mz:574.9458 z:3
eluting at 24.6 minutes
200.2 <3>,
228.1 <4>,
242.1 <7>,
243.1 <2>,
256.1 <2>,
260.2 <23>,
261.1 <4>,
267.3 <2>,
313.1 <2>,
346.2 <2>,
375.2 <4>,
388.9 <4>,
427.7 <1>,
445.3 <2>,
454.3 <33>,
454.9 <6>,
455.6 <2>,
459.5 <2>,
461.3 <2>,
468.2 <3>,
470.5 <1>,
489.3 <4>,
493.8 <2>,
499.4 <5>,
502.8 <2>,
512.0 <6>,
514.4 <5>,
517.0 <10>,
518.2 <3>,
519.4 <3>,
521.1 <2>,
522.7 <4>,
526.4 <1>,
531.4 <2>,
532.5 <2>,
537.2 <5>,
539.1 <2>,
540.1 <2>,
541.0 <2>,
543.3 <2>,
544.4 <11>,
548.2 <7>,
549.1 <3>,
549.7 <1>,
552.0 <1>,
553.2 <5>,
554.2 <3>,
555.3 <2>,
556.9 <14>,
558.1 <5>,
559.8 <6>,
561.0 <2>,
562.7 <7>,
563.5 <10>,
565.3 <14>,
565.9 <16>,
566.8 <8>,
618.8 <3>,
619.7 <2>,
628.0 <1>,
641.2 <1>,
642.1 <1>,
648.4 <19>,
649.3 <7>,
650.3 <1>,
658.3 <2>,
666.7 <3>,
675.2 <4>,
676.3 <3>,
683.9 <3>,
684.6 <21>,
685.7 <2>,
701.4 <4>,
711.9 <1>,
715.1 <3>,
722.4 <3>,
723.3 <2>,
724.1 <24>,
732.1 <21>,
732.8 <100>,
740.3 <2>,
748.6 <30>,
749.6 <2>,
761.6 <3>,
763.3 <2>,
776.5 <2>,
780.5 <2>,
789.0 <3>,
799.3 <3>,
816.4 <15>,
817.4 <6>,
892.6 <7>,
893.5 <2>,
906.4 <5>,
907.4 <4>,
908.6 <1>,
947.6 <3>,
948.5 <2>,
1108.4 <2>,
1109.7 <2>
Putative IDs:
- NLKSEEDMKGSEDLK (confidence 99%)
Calculated monoisotopic mass: 1721.8142 Da
Mass error: +0.8 ppm
Intensity explained: 49%
Bond coverage: 9 of 14
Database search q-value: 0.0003
Residues the ladder does not order: N1-L2, S4-E6, G10-E12
Peak labels: 228.1 -> b(2), 260.2 -> y(2), 375.2 -> y(3), 388.9 -> y(7)++, 454.3 -> y(8)++, 544.4 -> a(5), 648.4 -> y(6), 649.3 -> y(6) 13C, 684.6 -> y(12)++, 701.4 -> b(6), 724.1 -> b(13)-NH3++, 732.8 -> b(13)++, 748.6 -> y(13)++, 789.0 -> b(14)++, 816.4 -> b(7), 817.4 -> b(7) 13C

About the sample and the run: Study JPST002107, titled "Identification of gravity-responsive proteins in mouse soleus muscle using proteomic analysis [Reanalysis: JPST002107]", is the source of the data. The sample was taken from Mus musculus. Protein digestion was performed with trypsin. The instrument in this experiment was LTQ Orbitrap Elite; ions were fragmented by CID. Expect fragment mass errors of up to 0.5 m/z.